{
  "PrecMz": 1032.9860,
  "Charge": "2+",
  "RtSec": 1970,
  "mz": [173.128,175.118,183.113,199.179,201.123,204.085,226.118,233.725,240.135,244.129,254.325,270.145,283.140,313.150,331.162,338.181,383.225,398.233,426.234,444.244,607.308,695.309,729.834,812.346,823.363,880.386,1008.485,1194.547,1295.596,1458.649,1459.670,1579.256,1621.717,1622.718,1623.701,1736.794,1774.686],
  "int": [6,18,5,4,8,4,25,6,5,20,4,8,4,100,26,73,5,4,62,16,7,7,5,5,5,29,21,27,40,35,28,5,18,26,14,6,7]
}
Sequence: (carb)-SISLYYTGEKGQNQDYR
Probability: 0.99
Elemental formula: C89H133N25O32; Calculated monoisotopic mass: 2063.9548 Da; Intensity explained: 84%; Organism: Homo sapiens; Measured neutral mass: 2063.957 Da; Residues whose order the peaks leave open: S1-I2, G8-E9, N13-D15
Fragment assignments: b3-H2O at 313.150, y2 at 338.181, b4-H2O at 426.234, y11 at 1295.596, y12 at 1458.649, y7 at 880.386, y10 at 1194.547, b3 at 331.162, y13 M+1 at 1622.718, b2-H2O at 226.118, y8 at 1008.485, b2 at 244.129, y13 at 1621.717, y1 at 175.118, b4 at 444.244, internal IS at 201.123, y5 at 695.309, b5 at 607.308, internal IS-CO at 173.128, y12++ at 729.834, internal IS-H2O at 183.113, y6 at 823.363

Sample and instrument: The specimen is from Homo sapiens. The sample: material: lung tissue; clinical group: lung squamous cell carcinoma tumor; method: label-free LC-MS/MS, Q Exactive, basic reversed-phase fractionation; fraction: bRPLC fraction 02. Proteolysis: trypsin. Fragmentation technique: HCD.